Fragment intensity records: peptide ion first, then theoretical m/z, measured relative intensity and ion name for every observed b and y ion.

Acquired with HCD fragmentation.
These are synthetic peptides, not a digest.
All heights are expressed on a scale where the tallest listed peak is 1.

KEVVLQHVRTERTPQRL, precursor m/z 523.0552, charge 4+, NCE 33
peak 654.373 / 1.00 y16³⁺
peak 611.359 / 0.86 y15³⁺
peak 578.336 / 0.32 y14³⁺
peak 545.313 / 0.13 y13³⁺
peak 507.618 / 0.07 y12³⁺
peak 132.102 / 0.07 y1
peak 464.932 / 0.04 y11³⁺
peak 385.735 / 0.04 y6²⁺
peak 258.145 / 0.03 b2
peak 614.362 / 0.02 y5
peak 357.213 / 0.02 b3
peak 513.314 / 0.02 y4
peak 257.161 / 0.01 y4²⁺
peak 500.780 / 0.01 y8²⁺
peak 450.257 / 0.01 y7²⁺
peak 456.282 / 0.01 b4
peak 696.895 / 0.01 y11²⁺
peak 867.000 / 0.01 y14²⁺
peak 817.466 / 0.01 y13²⁺
peak 660.375 / 0.01 b11²⁺
peak 492.620 / 0.01 b12³⁺
peak 628.365 / 0.01 y10²⁺
peak 558.653 / 0.01 b14³⁺
peak 526.302 / 0.01 b13³⁺
peak 419.246 / 0.01 y10³⁺

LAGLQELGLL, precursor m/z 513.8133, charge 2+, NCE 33
peak 132.102 / 1.00 y1
peak 612.335 / 0.30 b6
peak 245.186 / 0.28 y2
peak 782.441 / 0.27 b8
peak 242.150 / 0.19 b3
peak 355.234 / 0.17 b4
peak 185.128 / 0.11 b2

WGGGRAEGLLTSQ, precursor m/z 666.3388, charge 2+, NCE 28
peak 997.521 / 1.00 b10
peak 234.108 / 0.98 y2
peak 147.076 / 0.80 y1
peak 884.437 / 0.62 b9
peak 1098.569 / 0.58 b11
peak 335.156 / 0.27 y3
peak 1185.601 / 0.25 b12
peak 714.332 / 0.17 b7
peak 549.788 / 0.15 b11²⁺
peak 499.264 / 0.15 b10²⁺
peak 1145.591 / 0.13 y12
peak 448.240 / 0.10 y4
peak 442.722 / 0.10 b9²⁺
peak 771.353 / 0.08 b8
peak 1088.569 / 0.07 y11
peak 593.304 / 0.06 b12²⁺
peak 585.289 / 0.05 b6
peak 514.252 / 0.05 b5
peak 244.108 / 0.04 b2

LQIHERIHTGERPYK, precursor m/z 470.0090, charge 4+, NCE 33
peak 508.267 / 1.00 y12³⁺
peak 545.962 / 0.76 y13³⁺
peak 147.113 / 0.52 y1
peak 242.150 / 0.44 b2
peak 761.897 / 0.43 y12²⁺
peak 693.368 / 0.34 y11²⁺
peak 407.229 / 0.26 y3
peak 577.641 / 0.24 b14³⁺
peak 749.394 / 0.18 y6
peak 850.442 / 0.16 y7
peak 588.648 / 0.13 y14³⁺
peak 310.176 / 0.11 y2
peak 494.254 / 0.10 y8²⁺
peak 425.725 / 0.08 y7²⁺
peak 462.581 / 0.08 y11³⁺
peak 628.847 / 0.07 y10²⁺
peak 389.222 / 0.07 b6²⁺

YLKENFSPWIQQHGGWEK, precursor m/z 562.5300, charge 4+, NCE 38
peak 576.278 / 1.00 y5
peak 147.113 / 1.00 y1
peak 713.337 / 0.98 y6
peak 648.335 / 0.70 b5
peak 1082.538 / 0.68 y9
peak 519.256 / 0.64 y4
peak 683.339 / 0.54 y11²⁺
peak 969.454 / 0.53 y8
peak 841.395 / 0.36 y7
peak 534.292 / 0.33 b4
peak 277.155 / 0.31 b2
peak 795.404 / 0.31 b6
peak 276.155 / 0.28 y2
peak 455.895 / 0.24 y11³⁺
peak 634.812 / 0.23 y10²⁺
peak 541.773 / 0.13 y9²⁺
peak 462.235 / 0.11 y3
peak 441.721 / 0.08 b7²⁺

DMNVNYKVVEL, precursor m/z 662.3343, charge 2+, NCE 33
peak 132.102 / 1.00 y1
peak 361.118 / 1.00 b3
peak 247.075 / 0.66 b2
peak 964.456 / 0.40 b8
peak 864.483 / 0.26 y7
peak 460.186 / 0.24 b4
peak 737.292 / 0.22 b6
peak 587.376 / 0.17 y5
peak 261.145 / 0.16 y2
peak 574.229 / 0.16 b5
peak 1063.524 / 0.14 b9
peak 750.440 / 0.14 y6

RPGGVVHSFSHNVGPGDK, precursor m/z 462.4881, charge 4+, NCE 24
peak 425.883 / 1.00 b12³⁺
peak 473.235 / 0.70 y5
peak 458.906 / 0.51 b13³⁺
peak 572.773 / 0.38 y11²⁺
peak 567.613 / 0.28 b17³⁺
peak 572.304 / 0.27 y6
peak 427.871 / 0.26 y12³⁺
peak 566.341 / 0.24 b6
peak 352.204 / 0.23 b7²⁺
peak 387.869 / 0.23 b11³⁺
peak 467.272 / 0.21 b5
peak 477.913 / 0.19 b14³⁺
peak 147.113 / 0.17 y1
peak 581.299 / 0.17 b11²⁺
peak 416.214 / 0.14 y4
peak 641.302 / 0.13 y12²⁺
peak 686.347 / 0.11 y7
peak 529.257 / 0.08 y10²⁺
peak 529.271 / 0.08 b16³⁺
peak 638.321 / 0.08 b12²⁺
peak 512.770 / 0.07 b10²⁺
peak 395.720 / 0.07 b8²⁺
peak 343.677 / 0.06 y7²⁺
peak 564.281 / 0.06 y17³⁺
peak 460.893 / 0.05 y13³⁺
peak 687.855 / 0.03 b13²⁺
peak 455.723 / 0.03 y9²⁺
peak 716.366 / 0.03 b14²⁺
peak 368.204 / 0.03 b4
peak 412.206 / 0.02 y8²⁺
peak 469.254 / 0.02 b9²⁺
peak 262.140 / 0.02 y2
peak 208.611 / 0.02 y4²⁺
peak 1024.532 / 0.01 b10
peak 286.656 / 0.01 y6²⁺
peak 283.674 / 0.01 b6²⁺

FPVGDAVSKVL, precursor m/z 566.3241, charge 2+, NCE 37
peak 245.128 / 1.00 b2
peak 231.170 / 0.44 y2
peak 788.451 / 0.44 y8
peak 686.351 / 0.39 b7
peak 446.297 / 0.34 y4
peak 587.282 / 0.33 b6
peak 887.520 / 0.30 y9
peak 492.790 / 0.29 y10²⁺
peak 901.478 / 0.24 b9
peak 773.383 / 0.23 b8
peak 516.245 / 0.21 b5
peak 359.265 / 0.19 y3
peak 344.197 / 0.19 b3
peak 132.102 / 0.18 y1
peak 616.403 / 0.12 y6
peak 401.218 / 0.10 b4
peak 984.572 / 0.09 y10
peak 731.430 / 0.07 y7
peak 500.777 / 0.07 b10²⁺
peak 545.366 / 0.07 y5

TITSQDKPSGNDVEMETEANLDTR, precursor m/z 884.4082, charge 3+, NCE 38
peak 276.167 / 1.00 y2
peak 215.139 / 0.37 b2
peak 919.448 / 0.28 y8
peak 689.358 / 0.27 y6
peak 175.119 / 0.19 y1
peak 818.400 / 0.15 y7
peak 1048.491 / 0.15 y9
peak 1179.531 / 0.14 y10
peak 618.321 / 0.13 y5
peak 1308.574 / 0.11 y11
peak 391.194 / 0.08 y3
peak 316.187 / 0.08 b3
peak 1244.575 / 0.07 b12
peak 504.278 / 0.07 y4
peak 1472.686 / 0.03 b14
peak 774.399 / 0.02 b7
peak 403.219 / 0.02 b4

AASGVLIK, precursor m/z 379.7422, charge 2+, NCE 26
peak 616.403 / 1.00 y6
peak 143.081 / 0.33 b2
peak 687.440 / 0.22 y7
peak 529.371 / 0.14 y5
peak 260.197 / 0.12 y2
peak 373.281 / 0.10 y3
peak 147.113 / 0.09 y1
peak 472.349 / 0.04 y4
peak 230.114 / 0.03 b3
peak 308.705 / 0.02 y6²⁺
peak 344.224 / 0.01 y7²⁺
peak 386.203 / 0.01 b5
peak 499.287 / 0.01 b6
peak 236.678 / 0.01 y4²⁺
peak 287.135 / 0.01 b4
peak 612.372 / 0.01 b7

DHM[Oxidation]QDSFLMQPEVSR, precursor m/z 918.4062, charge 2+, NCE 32
peak 587.315 / 1.00 y5
peak 253.093 / 0.87 b2
peak 846.414 / 0.42 y7
peak 959.498 / 0.36 y8
peak 1193.598 / 0.35 y10
peak 1308.625 / 0.32 y11
peak 1436.684 / 0.31 y12
peak 715.373 / 0.31 y6
peak 860.893 / 0.24 y14²⁺
peak 1106.566 / 0.20 y9
peak 400.129 / 0.18 b3
peak 175.119 / 0.18 y1
peak 643.214 / 0.17 b5
peak 361.219 / 0.10 y3
peak 262.151 / 0.09 y2
peak 528.187 / 0.08 b4
peak 990.399 / 0.07 b8
peak 730.246 / 0.07 b6